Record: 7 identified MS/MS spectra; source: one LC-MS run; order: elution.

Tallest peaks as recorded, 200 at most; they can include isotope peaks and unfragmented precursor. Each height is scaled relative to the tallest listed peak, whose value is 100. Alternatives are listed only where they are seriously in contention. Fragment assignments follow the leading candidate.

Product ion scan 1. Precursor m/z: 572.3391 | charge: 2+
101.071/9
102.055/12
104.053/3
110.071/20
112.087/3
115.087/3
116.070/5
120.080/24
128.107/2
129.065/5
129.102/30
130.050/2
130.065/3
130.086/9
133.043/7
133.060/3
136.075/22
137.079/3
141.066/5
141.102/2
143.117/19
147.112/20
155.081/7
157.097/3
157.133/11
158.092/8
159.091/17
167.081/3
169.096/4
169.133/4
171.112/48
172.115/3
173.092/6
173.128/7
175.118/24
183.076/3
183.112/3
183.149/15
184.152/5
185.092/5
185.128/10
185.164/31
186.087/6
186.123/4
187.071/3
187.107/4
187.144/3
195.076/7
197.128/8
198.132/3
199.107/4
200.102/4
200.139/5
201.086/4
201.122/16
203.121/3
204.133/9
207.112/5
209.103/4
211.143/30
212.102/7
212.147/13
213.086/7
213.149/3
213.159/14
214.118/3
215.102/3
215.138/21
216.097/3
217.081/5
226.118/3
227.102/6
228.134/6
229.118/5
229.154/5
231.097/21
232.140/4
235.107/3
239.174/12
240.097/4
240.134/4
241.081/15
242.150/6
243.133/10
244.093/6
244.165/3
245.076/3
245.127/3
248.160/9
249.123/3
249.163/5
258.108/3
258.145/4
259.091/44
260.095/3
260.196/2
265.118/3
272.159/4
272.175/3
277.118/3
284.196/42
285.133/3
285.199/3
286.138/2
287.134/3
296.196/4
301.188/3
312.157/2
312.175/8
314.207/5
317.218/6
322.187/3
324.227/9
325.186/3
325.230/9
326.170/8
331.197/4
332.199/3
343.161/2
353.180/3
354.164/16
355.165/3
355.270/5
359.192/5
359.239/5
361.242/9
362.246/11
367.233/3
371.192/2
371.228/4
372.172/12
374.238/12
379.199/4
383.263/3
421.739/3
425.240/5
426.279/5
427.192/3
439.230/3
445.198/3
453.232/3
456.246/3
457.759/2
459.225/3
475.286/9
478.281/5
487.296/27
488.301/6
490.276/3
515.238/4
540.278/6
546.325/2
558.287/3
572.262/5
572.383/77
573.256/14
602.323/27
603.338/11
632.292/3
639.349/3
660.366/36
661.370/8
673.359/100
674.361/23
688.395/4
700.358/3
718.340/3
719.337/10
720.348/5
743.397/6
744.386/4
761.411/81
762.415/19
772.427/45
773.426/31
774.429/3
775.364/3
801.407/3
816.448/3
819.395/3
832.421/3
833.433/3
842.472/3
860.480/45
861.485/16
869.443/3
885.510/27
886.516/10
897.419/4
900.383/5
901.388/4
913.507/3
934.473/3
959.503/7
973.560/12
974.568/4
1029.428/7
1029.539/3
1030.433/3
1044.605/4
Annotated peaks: 147.11 [y1 +K], 204.13 [y2 +G], 317.22 [y3 +L], 374.24 [y4 +G], 475.29 [y5 +T], 546.33 [y6 +A], 603.34 [y7 +G], 660.37 [y8 +G], 761.41 [y9 +T], 860.48 [y10 +V], 973.56 [y11 +I], 1044.61 [y12 +A], 171.11 [b2 +VA], 284.20 [b3 +I], 383.26 [b4 +V], 129.10 [y1-H2O], 130.09 [y1-NH3], 186.12 [y2-H2O], 187.11 [y2-NH3], 743.40 [y9-H2O], 744.39 [y9-NH3], 842.47 [y10-H2O], 421.74 [y10-H2O++], 478.28 [y11-H2O++], 143.12 [a2], 355.27 [a4], 186.09 [internal GGA], 216.10 [internal TGG], 228.13 [internal GLG], 240.13 [internal VTG-H2O], 258.15 [internal VTG], 272.16 [internal TGL], 287.13 [internal TGGA], 296.20 [internal IVT-H2O], 314.21 [internal IVT], 371.23 [internal IVTG], 172.12 [b2 isotope], 285.20 [b3 isotope], 661.37 [y8 isotope], 762.42 [y9 isotope], 861.49 [y10 isotope], 974.57 [y11 isotope]
Candidate sequences:
* VAIVTGGATGLGK, probability 0.99
Calculated mass: 1142.6659 Da | Precursor neutral mass: 1142.664 Da

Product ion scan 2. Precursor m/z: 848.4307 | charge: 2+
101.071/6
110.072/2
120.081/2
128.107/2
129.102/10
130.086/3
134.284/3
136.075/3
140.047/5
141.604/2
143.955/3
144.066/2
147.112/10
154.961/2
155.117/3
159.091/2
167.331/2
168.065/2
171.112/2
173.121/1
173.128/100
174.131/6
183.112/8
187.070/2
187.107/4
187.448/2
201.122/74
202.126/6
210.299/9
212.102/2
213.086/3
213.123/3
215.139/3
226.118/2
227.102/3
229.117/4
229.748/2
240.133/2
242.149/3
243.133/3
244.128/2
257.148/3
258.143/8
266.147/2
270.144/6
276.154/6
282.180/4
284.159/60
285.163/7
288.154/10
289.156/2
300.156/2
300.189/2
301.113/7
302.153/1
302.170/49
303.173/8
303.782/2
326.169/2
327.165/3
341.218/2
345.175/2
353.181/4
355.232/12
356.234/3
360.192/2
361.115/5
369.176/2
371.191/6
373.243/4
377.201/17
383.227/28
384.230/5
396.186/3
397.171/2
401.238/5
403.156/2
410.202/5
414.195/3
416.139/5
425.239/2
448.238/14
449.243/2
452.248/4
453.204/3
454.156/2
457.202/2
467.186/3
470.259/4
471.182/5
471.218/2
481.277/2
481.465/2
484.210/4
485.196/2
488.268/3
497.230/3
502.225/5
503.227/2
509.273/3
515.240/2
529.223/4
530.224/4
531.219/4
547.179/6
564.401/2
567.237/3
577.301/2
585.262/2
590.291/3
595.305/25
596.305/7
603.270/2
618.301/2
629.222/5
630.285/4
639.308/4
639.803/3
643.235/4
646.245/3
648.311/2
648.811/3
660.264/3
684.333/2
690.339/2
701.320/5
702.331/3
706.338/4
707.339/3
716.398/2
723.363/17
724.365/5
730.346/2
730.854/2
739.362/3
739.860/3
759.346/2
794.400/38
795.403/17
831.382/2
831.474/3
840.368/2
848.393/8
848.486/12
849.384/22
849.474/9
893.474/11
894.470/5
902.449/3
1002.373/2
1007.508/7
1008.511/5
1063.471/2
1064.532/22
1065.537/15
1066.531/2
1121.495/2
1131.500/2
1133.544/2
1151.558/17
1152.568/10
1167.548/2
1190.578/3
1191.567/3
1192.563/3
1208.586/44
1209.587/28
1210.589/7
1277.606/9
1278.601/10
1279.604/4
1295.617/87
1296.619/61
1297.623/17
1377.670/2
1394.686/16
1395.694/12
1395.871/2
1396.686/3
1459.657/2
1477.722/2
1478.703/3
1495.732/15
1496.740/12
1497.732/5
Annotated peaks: 147.11 [y1 +K], 276.15 [y2 +E], 377.20 [y3 +T], 448.24 [y4 +A], 595.31 [y5 +F], 723.36 [y6 +Q], 794.40 [y7 +A], 893.47 [y8 +V], 1007.51 [y9 +N], 1064.53 [y10 +G], 1151.56 [y11 +S], 1208.59 [y12 +G], 1295.62 [y13 +S], 648.31 [y13++], 1394.69 [y14 +V], 1495.73 [y15 +T], 201.12 [b2 +TV], 302.17 [b3 +T], 401.24 [b4 +V], 488.27 [b5 +S], 902.45 [b10], 129.10 [y1-H2O], 130.09 [y1-NH3], 258.14 [y2-H2O], 577.30 [y5-H2O], 706.34 [y6-NH3], 1133.54 [y11-H2O], 1190.58 [y12-H2O], 1191.57 [y12-NH3], 1277.61 [y13-H2O], 1278.60 [y13-NH3], 639.31 [y13-H2O++], 1377.67 [y14-NH3], 1477.72 [y15-H2O], 1478.70 [y15-NH3], 739.36 [y15-H2O++], 183.11 [b2-H2O], 284.16 [b3-H2O], 383.23 [b4-H2O], 470.26 [b5-H2O], 173.13 [a2], 373.24 [a4], 171.11 [internal VA], 187.11 [internal VS], 226.12 [internal VSG-H2O], 244.13 [internal VSG], 270.14 [internal TVS-H2O], 282.18 [internal VTV-H2O], 288.15 [internal TVS], 300.19 [internal VTV], 345.18 [internal TVSG], 101.07 [imm Q], 120.08 [imm F], 174.13 [a2 isotope], 202.13 [b2 isotope], 285.16 [b3-H2O isotope], 289.16 [internal TVS isotope], 303.17 [b3 isotope], 384.23 [b4-H2O isotope], 449.24 [y4 isotope], 596.31 [y5 isotope], 648.81 [y13++ isotope], 707.34 [y6-NH3 isotope], 724.37 [y6 isotope], 739.86 [y15-H2O++ isotope], 795.40 [y7 isotope], 894.47 [y8 isotope], 1008.51 [y9 isotope], 1065.54 [y10 isotope], 1066.53 [y10 2nd isotope], 1152.57 [y11 isotope], 1192.56 [y12-NH3 isotope], 1209.59 [y12 isotope], 1210.59 [y12 2nd isotope], 1279.60 [y13-NH3 isotope], 1296.62 [y13 isotope], 1297.62 [y13 2nd isotope], 1395.69 [y14 isotope], 1396.69 [y14 2nd isotope], 1496.74 [y15 isotope], 1497.73 [y15 2nd isotope]
Candidate sequences:
* TVTVSGSGNVAQFATEK, probability 0.99
Calculated mass: 1694.8475 Da | Precursor neutral mass: 1694.847 Da

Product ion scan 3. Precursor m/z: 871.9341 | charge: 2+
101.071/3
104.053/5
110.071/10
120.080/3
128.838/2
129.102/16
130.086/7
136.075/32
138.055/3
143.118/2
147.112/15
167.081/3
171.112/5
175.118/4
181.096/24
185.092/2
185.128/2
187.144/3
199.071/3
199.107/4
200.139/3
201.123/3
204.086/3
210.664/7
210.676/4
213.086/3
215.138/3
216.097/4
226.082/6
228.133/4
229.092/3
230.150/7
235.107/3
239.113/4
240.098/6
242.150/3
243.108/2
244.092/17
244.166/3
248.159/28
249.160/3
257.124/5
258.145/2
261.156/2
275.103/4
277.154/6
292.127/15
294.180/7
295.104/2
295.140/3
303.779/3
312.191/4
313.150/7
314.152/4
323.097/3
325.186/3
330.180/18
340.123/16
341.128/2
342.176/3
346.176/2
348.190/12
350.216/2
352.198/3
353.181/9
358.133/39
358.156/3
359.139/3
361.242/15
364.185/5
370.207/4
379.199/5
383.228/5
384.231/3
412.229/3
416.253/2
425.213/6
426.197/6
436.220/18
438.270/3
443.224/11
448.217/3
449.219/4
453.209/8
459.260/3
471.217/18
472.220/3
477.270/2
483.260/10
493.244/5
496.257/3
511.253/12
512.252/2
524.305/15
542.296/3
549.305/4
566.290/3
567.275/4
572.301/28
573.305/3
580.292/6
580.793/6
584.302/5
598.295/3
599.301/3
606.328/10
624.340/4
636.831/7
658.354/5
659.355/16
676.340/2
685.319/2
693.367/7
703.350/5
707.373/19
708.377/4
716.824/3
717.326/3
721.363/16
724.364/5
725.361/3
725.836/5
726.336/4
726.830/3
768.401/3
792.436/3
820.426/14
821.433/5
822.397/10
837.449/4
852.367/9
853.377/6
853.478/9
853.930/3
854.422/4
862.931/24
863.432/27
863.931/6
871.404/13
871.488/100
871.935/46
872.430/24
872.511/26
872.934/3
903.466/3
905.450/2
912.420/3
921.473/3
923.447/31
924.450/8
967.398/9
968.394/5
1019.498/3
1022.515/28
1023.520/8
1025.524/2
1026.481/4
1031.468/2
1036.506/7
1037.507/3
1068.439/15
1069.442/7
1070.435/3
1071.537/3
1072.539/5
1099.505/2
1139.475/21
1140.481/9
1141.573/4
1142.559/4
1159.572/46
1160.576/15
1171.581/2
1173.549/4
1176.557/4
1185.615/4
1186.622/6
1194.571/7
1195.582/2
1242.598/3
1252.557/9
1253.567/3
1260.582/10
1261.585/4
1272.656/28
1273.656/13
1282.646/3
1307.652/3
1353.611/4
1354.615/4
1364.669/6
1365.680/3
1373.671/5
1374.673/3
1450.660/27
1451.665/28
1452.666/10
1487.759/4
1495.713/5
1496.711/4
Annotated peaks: 147.11 [y1 +K], 248.16 [y2 +T], 379.20 [y3 +M], 436.22 [y4 +G], 549.31 [y5 +I], 606.33 [y6 +G], 707.37 [y7 +T], 822.40 [y8 +D], 923.45 [y9 +T], 1022.52 [y10 +V], 1159.57 [y11 +H], 580.29 [y11++], 1272.66 [y12 +L], 636.83 [y12++], 693.37 [y13++ +I], 244.09 [b2 +EN], 358.13 [b3 +N], 471.22 [b4 +I], 584.30 [b5 +L], 721.36 [b6 +H], 820.43 [b7 +V], 921.47 [b8 +T], 1036.51 [b9 +D], 1194.57 [b11 +TG], 1307.65 [b12 +I], 1364.67 [b13 +G], 1495.71 [b14 +M], 129.10 [y1-H2O], 130.09 [y1-NH3], 230.15 [y2-H2O], 226.08 [b2-H2O], 340.12 [b3-H2O], 453.21 [b4-H2O], 566.29 [b5-H2O], 567.28 [b5-NH3], 703.35 [b6-H2O], 903.47 [b8-H2O], 1176.56 [b11-H2O], 216.10 [a2], 443.22 [a4], 792.44 [a7], 862.93 [precursor-H2O++], 871.94 [precursor++], 143.12 [internal GI-CO], 171.11 [internal GI], 200.14 [internal NI-CO], 201.12 [internal VT], 228.13 [internal NI], 229.09 [internal NN], 342.18 [internal NNI], 350.22 [internal LHV], 104.05 [imm M], 110.07 [imm H], 249.16 [y2 isotope], 341.13 [b3-H2O isotope], 359.14 [b3 isotope], 472.22 [b4 isotope], 580.79 [y11++ isotope], 708.38 [y7 isotope], 821.43 [b7 isotope], 863.43 [precursor-H2O++ isotope], 863.93 [precursor-H2O++ 2nd isotope], 872.43 [precursor++ isotope], 872.93 [precursor++ 2nd isotope], 924.45 [y9 isotope], 1023.52 [y10 isotope], 1037.51 [b9 isotope], 1160.58 [y11 isotope], 1195.58 [b11 isotope], 1273.66 [y12 isotope], 1365.68 [b13 isotope], 1496.71 [b14 isotope]
Candidate sequences:
* ENNILHVTDTGIGMTK, probability 0.90
Calculated mass: 1741.8669 Da | Precursor neutral mass: 1741.854 Da

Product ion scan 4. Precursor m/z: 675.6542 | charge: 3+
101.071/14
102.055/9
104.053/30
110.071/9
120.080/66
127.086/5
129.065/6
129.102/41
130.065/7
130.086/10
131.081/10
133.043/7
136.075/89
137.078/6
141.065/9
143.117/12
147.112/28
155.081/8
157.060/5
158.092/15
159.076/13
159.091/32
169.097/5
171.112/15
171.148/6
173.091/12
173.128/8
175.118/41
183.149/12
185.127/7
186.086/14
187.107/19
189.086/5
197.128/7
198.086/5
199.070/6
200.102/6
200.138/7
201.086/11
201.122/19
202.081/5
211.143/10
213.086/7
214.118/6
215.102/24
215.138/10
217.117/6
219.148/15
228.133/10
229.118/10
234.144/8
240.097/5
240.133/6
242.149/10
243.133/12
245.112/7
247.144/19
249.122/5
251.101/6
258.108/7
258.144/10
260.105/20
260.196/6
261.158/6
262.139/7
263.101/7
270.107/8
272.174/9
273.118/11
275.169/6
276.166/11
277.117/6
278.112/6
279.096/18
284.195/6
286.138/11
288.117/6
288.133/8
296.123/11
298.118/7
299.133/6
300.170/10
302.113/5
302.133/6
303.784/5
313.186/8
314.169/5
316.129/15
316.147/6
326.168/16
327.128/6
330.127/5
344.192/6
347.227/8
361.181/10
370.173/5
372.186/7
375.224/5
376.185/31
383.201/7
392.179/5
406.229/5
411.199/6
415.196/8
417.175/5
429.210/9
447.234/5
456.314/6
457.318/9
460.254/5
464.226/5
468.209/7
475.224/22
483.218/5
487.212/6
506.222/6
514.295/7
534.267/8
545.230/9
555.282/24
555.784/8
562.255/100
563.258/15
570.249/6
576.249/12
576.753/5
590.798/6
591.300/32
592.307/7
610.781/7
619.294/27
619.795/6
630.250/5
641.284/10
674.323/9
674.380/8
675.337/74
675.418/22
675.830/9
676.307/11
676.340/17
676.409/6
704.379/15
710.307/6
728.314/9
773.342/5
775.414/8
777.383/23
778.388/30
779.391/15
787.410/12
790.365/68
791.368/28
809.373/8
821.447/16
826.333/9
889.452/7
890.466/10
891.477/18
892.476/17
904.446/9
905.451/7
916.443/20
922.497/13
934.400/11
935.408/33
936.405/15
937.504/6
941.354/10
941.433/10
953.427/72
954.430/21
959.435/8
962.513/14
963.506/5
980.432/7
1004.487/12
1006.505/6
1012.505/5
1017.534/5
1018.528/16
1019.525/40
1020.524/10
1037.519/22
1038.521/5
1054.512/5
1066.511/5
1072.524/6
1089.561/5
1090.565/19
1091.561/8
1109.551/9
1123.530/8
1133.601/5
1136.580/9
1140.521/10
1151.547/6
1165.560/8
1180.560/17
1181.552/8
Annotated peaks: 175.12 [y1 +R], 361.18 [y3 +AD], 475.22 [y4 +N], 562.26 [y5 +S], 790.37 [y7 +DI], 953.43 [y8 +Y], 1066.51 [y9 +I], 1123.53 [y10 +G], 1180.56 [y11 +G], 159.08 [b2 +GT], 273.12 [b4 +GG], 372.19 [b5 +V], 487.21 [b6 +D], 959.44 [b12], 1072.52 [b13 +I], 158.09 [y1-NH3], 545.23 [y5-NH3], 773.34 [y7-NH3], 935.41 [y8-H2O], 468.21 [y8-H2O++], 141.07 [b2-H2O], 198.09 [b3-H2O], 570.25 [b7-H2O], 641.28 [b8-H2O], 728.31 [b9-H2O], 941.43 [b12-H2O], 1054.51 [b13-H2O], 131.08 [a2], 344.19 [a5], 214.12 [internal GGV], 228.13 [internal GGI], 240.13 [internal ASV-H2O], 258.14 [internal ASV], 270.11 [internal DTA-H2O], 288.12 [internal DTA], 316.15 [internal VDT], 392.18 [internal IYD], 136.08 [imm Y], 137.08 [imm Y isotope], 563.26 [y5 isotope], 791.37 [y7 isotope], 936.41 [y8-H2O isotope], 954.43 [y8 isotope]
Candidate sequences:
* GTGGVDTASVGGIYDISNADR, probability 0.99
Calculated mass: 2023.9447 Da | Precursor neutral mass: 2023.941 Da

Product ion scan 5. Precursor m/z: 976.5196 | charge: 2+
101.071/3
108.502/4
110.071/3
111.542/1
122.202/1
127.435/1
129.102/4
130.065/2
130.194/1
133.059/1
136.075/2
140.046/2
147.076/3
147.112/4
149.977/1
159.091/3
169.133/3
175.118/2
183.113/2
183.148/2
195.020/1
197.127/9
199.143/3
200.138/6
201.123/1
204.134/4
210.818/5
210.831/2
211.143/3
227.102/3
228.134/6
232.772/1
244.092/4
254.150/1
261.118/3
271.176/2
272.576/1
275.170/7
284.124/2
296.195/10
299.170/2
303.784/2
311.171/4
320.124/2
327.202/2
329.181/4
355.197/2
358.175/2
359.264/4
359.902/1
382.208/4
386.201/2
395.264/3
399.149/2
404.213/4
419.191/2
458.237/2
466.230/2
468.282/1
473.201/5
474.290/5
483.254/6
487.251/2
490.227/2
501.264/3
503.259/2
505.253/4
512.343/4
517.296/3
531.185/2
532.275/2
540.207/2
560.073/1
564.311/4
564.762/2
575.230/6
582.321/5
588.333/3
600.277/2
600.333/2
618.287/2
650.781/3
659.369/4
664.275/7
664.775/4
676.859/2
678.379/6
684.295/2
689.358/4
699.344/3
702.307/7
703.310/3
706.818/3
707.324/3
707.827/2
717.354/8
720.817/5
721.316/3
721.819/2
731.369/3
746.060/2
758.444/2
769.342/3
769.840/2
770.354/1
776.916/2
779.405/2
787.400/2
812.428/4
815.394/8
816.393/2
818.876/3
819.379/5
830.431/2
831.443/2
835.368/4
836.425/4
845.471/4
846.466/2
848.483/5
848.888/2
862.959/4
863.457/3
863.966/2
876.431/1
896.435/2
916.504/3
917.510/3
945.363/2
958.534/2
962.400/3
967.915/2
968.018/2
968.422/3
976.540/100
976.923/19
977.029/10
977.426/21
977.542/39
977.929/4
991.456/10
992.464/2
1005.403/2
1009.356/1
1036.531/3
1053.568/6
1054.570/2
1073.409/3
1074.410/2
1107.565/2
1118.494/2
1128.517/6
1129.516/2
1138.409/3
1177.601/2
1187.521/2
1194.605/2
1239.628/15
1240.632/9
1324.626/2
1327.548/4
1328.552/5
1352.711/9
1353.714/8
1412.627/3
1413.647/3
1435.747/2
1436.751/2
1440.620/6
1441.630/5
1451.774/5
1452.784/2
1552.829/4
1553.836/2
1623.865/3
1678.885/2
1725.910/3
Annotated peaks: 147.11 [y1 +K], 204.13 [y2 +G], 275.17 [y3 +A], 404.21 [y4 +E], 517.30 [y5 +L], 588.33 [y6 +A], 659.37 [y7 +A], 758.44 [y8 +V], 845.47 [y9 +S], 916.50 [y10 +A], 1053.57 [y11 +H], 1239.63 [y13 +GE], 1352.71 [y14 +L], 676.86 [y14++], 1451.77 [y15 +V], 1552.83 [y16 +T], 776.92 [y16++], 1623.87 [y17 +A], 812.43 [y17++], 862.96 [y18++ +T], 228.13 [b2 +NL], 329.18 [b3 +T], 501.26 [b5 +AT], 600.33 [b6 +V], 1036.53 [b10], 1107.57 [b11 +A], 1194.61 [b12 +S], 1435.75 [b15 +VAA], 129.10 [y1-H2O], 386.20 [y4-H2O], 311.17 [b3-H2O], 382.21 [b4-H2O], 483.25 [b5-H2O], 582.32 [b6-H2O], 830.43 [b17-H2O++], 200.14 [a2], 968.02 [precursor-NH3++], 110.07 [imm H], 863.46 [y18++ isotope], 863.97 [y18++ 2nd isotope], 1054.57 [y11 isotope], 1240.63 [y13 isotope], 1353.71 [y14 isotope], 1436.75 [b15 isotope], 1452.78 [y15 isotope], 1553.84 [y16 isotope]
Candidate sequences:
* NLTATVLGEHASVAALEAGK, probability 0.99
Calculated mass: 1951.0375 Da | Precursor neutral mass: 1951.025 Da

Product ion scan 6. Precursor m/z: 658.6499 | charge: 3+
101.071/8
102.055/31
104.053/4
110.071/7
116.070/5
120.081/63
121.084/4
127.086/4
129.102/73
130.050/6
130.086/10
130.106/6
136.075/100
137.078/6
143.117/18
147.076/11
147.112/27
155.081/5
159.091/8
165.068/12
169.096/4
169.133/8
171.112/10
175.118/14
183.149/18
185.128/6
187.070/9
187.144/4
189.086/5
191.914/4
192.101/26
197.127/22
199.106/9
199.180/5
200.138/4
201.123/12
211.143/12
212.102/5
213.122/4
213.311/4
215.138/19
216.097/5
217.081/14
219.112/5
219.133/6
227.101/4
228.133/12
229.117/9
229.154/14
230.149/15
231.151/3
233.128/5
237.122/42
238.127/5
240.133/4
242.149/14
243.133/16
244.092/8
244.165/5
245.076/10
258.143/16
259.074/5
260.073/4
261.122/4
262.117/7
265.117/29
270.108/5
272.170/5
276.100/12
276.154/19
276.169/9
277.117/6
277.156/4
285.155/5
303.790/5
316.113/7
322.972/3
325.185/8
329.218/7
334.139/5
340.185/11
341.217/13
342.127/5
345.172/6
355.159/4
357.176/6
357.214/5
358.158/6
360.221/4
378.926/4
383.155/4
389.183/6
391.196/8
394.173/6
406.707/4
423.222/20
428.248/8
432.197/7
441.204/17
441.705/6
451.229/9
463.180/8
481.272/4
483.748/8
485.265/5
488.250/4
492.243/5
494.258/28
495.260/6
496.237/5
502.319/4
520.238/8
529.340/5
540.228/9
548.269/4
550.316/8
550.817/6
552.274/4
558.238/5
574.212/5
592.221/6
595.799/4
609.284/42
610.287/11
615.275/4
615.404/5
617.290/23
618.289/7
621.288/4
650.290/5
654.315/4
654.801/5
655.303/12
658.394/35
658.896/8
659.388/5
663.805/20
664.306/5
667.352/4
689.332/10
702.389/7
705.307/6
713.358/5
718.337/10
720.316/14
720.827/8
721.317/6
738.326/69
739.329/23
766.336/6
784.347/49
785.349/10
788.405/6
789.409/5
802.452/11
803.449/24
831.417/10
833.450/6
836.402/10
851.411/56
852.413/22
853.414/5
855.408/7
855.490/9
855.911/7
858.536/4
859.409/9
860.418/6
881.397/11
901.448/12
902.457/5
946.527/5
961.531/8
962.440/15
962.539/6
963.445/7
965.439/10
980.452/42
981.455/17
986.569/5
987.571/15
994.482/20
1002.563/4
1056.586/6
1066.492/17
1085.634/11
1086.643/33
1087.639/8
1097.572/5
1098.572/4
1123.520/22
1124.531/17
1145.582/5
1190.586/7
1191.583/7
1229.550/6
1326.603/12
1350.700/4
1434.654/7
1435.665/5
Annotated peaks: 147.11 [y1 +K], 276.15 [y2 +E], 423.22 [y3 +F], 494.26 [y4 +A], 609.28 [y5 +D], 738.33 [y6 +E], 851.41 [y7 +I], 980.45 [y8 +E], 1190.59 [y10 +PL], 595.80 [y10++], 1434.65 [y12 +DE], 855.41 [y14++ +FK], 265.12 [b2 +YT], 655.30 [b5 +FKD], 784.35 [b6 +E], 881.40 [b7 +P], 441.20 [b7++], 994.48 [b8 +L], 1123.52 [b9 +E], 129.10 [y1-H2O], 130.09 [y1-NH3], 258.14 [y2-H2O], 720.32 [y6-H2O], 962.44 [y8-H2O], 394.17 [b3-H2O], 766.34 [b6-H2O], 432.20 [b7-H2O++], 237.12 [a2], 183.15 [internal PL-CO], 187.07 [internal DA], 199.11 [internal EP-CO], 211.14 [internal PL], 215.14 [internal LE-CO], 217.08 [internal DE-CO], 219.11 [internal AF], 227.10 [internal EP], 243.13 [internal LE], 245.08 [internal DE], 276.17 [internal FK], 277.12 [internal FE], 316.11 [internal EDA], 334.14 [internal DAF], 340.19 [internal EPL], 342.13 [internal DEP], 358.16 [internal IED], 391.20 [internal FKD], 463.18 [internal EDAF], 492.24 [internal TFKD], 520.24 [internal FKDE], 102.06 [imm E], 120.08 [imm F], 136.08 [imm Y], 121.08 [imm F isotope], 130.11 [y1-H2O isotope], 137.08 [imm Y isotope], 238.13 [a2 isotope], 277.16 [y2 isotope], 441.71 [b7++ isotope], 495.26 [y4 isotope], 610.29 [y5 isotope], 721.32 [y6-H2O isotope], 739.33 [y6 isotope], 785.35 [b6 isotope], 852.41 [y7 isotope], 853.41 [y7 2nd isotope], 855.91 [y14++ isotope], 963.45 [y8-H2O isotope], 981.46 [y8 isotope], 1124.53 [b9 isotope], 1191.58 [y10 isotope], 1435.67 [y12 isotope]
Candidate sequences:
* YTFKDEPLEIEDAFEK, probability 0.99
Calculated mass: 1972.9306 Da | Precursor neutral mass: 1972.928 Da

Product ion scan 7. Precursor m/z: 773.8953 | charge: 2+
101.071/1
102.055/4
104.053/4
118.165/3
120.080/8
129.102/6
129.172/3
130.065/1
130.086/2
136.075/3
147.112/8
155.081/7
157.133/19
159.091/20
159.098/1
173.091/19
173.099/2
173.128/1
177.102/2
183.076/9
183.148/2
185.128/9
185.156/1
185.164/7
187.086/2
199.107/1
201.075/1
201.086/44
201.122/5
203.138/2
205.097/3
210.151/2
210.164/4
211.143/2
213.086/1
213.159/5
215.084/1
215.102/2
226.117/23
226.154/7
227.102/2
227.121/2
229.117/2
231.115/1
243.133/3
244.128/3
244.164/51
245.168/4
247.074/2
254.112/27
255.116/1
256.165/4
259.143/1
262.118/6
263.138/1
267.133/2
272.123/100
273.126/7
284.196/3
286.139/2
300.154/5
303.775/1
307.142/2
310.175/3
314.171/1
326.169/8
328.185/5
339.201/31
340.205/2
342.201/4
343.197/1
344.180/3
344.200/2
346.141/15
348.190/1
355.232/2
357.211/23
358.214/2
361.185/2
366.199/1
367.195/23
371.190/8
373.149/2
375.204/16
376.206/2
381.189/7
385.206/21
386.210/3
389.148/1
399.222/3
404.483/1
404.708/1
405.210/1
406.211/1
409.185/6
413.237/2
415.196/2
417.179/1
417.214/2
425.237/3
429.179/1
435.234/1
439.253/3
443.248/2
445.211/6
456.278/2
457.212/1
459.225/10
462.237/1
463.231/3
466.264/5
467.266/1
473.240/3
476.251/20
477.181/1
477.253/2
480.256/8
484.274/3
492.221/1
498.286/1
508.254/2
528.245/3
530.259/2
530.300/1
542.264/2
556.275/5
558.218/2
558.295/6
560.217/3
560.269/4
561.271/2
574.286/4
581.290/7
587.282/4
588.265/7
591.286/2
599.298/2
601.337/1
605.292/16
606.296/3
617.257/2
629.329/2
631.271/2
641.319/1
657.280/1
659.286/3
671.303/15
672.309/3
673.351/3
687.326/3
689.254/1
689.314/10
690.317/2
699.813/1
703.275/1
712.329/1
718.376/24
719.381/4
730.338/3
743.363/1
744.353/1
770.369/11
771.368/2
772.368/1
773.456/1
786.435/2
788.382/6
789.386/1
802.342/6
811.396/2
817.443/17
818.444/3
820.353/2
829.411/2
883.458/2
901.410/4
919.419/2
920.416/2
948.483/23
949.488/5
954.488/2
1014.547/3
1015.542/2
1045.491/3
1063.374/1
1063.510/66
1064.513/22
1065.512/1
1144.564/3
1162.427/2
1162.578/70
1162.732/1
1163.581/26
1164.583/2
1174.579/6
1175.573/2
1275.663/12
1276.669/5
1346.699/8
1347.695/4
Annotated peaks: 147.11 [y1 +K], 244.16 [y2 +P], 375.20 [y3 +M], 476.25 [y4 +T], 605.29 [y5 +E], 718.38 [y6 +L], 817.44 [y7 +V], 948.48 [y8 +M], 1063.51 [y9 +D], 1162.58 [y10 +V], 1275.66 [y11 +I], 1346.70 [y12 +A], 201.09 [b2 +EA], 272.12 [b3 +A], 385.21 [b4 +I], 484.27 [b5 +V], 599.30 [b6 +D], 730.34 [b7 +M], 829.41 [b8 +V], 129.10 [y1-H2O], 130.09 [y1-NH3], 226.15 [y2-H2O], 459.23 [y4-NH3], 587.28 [y5-H2O], 588.27 [y5-NH3], 1045.49 [y9-H2O], 1144.56 [y10-H2O], 629.33 [y11-H2O++], 183.08 [b2-H2O], 254.11 [b3-H2O], 367.20 [b4-H2O], 466.26 [b5-H2O], 581.29 [b6-H2O], 712.33 [b7-H2O], 811.40 [b8-H2O], 102.06 [a1], 173.09 [a2], 244.13 [a3], 357.21 [a4], 456.28 [a5], 157.13 [internal AI-CO], 185.13 [internal AI], 185.16 [internal IV-CO], 213.16 [internal IV], 215.10 [internal VD], 231.12 [internal MV], 243.13 [internal LE], 247.07 [internal DM], 256.17 [internal AAI], 284.20 [internal AIV], 326.17 [internal LET-H2O], 328.19 [internal IVD], 342.20 [internal VLE], 344.18 [internal LET], 344.20 [internal MVL], 346.14 [internal VDM], 355.23 [internal AAIV], 399.22 [internal AIVD], 443.25 [internal VLET], 445.21 [internal VDMV], 473.24 [internal MVLE], 104.05 [imm M], 245.17 [y2 isotope], 255.12 [b3-H2O isotope], 273.13 [b3 isotope], 358.21 [a4 isotope], 376.21 [y3 isotope], 386.21 [b4 isotope], 467.27 [b5-H2O isotope], 477.25 [y4 isotope], 606.30 [y5 isotope], 719.38 [y6 isotope], 818.44 [y7 isotope], 949.49 [y8 isotope], 1064.51 [y9 isotope], 1065.51 [y9 2nd isotope], 1163.58 [y10 isotope], 1164.58 [y10 2nd isotope], 1276.67 [y11 isotope], 1347.70 [y12 isotope]
Candidate sequences:
* EAAIVDMVLETMPK, probability 0.99
Calculated mass: 1545.7783 Da | Precursor neutral mass: 1545.776 Da

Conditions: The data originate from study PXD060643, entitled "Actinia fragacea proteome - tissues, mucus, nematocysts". Material from Actinia fragacea was analysed. Experimental condition: extract: SDT buffer protein extract, trypsin digest. Protein digestion was performed with trypsin. MS2 spectra: HCD, acquired on Q Exactive HF.